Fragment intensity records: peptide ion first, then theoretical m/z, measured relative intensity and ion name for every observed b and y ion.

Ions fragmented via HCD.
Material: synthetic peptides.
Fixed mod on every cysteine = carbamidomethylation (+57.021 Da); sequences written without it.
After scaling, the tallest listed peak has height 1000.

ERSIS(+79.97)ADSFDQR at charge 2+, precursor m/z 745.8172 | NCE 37
175.119;170 y1,
286.151;180 b2,
303.178;1000 y2,
373.183;40 b3,
418.204;10 y3,
652.305;250 y5,
767.332;70 y6,
838.369;50 y7

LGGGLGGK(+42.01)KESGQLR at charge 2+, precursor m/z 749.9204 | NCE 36
171.113;70 b2,
175.119;240 y1,
228.134;130 b3,
285.156;430 b4,
288.203;40 y2,
398.240;50 b5,
473.283;120 y4,
494.283;160 y8²⁺,
522.793;60 y9²⁺,
542.293;60 b12²⁺,
551.304;470 y10²⁺,
560.315;480 y5,
607.846;160 y11²⁺,
636.357;170 y12²⁺,
664.868;220 y13²⁺,
689.358;550 y6,
693.378;600 y14²⁺,
817.453;660 y7,
987.558;180 y8,
1044.580;330 y9,
1101.601;1000 y10,
1214.685;60 y11

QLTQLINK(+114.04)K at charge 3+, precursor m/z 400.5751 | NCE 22
147.113;30 y1,
242.150;60 b2,
252.150;60 y3²⁺,
308.692;110 y4²⁺,
343.198;70 b3,
365.235;80 y5²⁺,
389.251;100 y2,
429.264;40 y6²⁺,
471.256;260 b4,
479.788;120 y7²⁺,
503.294;1000 y3,
536.330;10 y8²⁺,
584.340;300 b5,
616.378;320 y4,
729.462;90 y5

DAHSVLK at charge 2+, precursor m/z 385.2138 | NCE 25
147.113;490 y1,
187.071;100 b2,
260.197;150 y2,
292.182;1000 y5²⁺,
324.130;220 b3,
327.700;420 y6²⁺,
359.265;50 y3,
411.162;170 b4,
446.297;360 y4,
510.231;320 b5,
583.356;340 y5,
623.315;270 b6,
654.393;20 y6

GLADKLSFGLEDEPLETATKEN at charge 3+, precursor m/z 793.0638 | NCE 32
133.061;120 y1,
171.113;320 b2,
242.150;100 b3,
262.103;40 y2,
357.177;90 b4,
390.198;290 y3,
485.272;90 b5,
491.246;320 y4,
501.759;500 y9²⁺,
562.283;300 y5,
598.356;260 b6,
663.331;480 y6,
685.388;140 b7,
792.373;420 y7,
793.409;1000 b15²⁺,
832.456;200 b8,
889.478;290 b9,
905.457;160 y8,
1002.510;620 y9,
1246.631;160 b12,
1375.674;320 b13

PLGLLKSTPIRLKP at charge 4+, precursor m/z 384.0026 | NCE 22
116.071;286 y1,
268.166;71 b3,
347.226;71 y9³⁺,
362.247;214 y6²⁺,
381.250;286 b4,
441.622;571 y12³⁺,
456.287;357 y8²⁺,
473.313;214 b13³⁺,
479.317;1000 y13³⁺,
494.334;71 b5,
520.335;143 y9²⁺